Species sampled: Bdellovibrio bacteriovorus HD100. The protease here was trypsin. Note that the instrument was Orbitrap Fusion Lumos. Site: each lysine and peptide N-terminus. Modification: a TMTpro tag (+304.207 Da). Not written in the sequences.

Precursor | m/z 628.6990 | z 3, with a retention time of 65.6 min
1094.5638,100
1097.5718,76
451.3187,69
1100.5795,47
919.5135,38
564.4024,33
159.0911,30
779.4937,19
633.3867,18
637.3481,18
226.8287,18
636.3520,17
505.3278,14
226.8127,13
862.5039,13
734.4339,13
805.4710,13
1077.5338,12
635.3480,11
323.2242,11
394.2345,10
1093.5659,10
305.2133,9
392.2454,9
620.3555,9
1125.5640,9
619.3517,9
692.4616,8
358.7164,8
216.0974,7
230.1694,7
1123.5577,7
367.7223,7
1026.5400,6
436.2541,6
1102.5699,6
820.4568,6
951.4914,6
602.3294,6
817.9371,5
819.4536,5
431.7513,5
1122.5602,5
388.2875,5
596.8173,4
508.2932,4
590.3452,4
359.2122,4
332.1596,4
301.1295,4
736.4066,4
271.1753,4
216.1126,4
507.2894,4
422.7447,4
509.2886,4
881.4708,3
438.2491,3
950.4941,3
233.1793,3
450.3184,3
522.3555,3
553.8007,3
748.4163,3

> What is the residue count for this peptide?
Peptide length = 12 residues.

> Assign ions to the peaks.
451.3187 y(1), 564.4024 y(2), 692.4616 y(3), 779.4937 y(4), 392.2454 b(1), 505.3278 b(2), 633.3867 b(3), 734.4339 b(4), 805.4710 b(5), 919.5135 b(7), 301.1295 internal GGW, 159.0911 Imm-W, 305.2133 whole tag

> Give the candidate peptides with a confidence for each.
SIQTAGGWSQIK
Confidence: 99%

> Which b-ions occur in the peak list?
b1, b2, b3, b4, b5 and b7.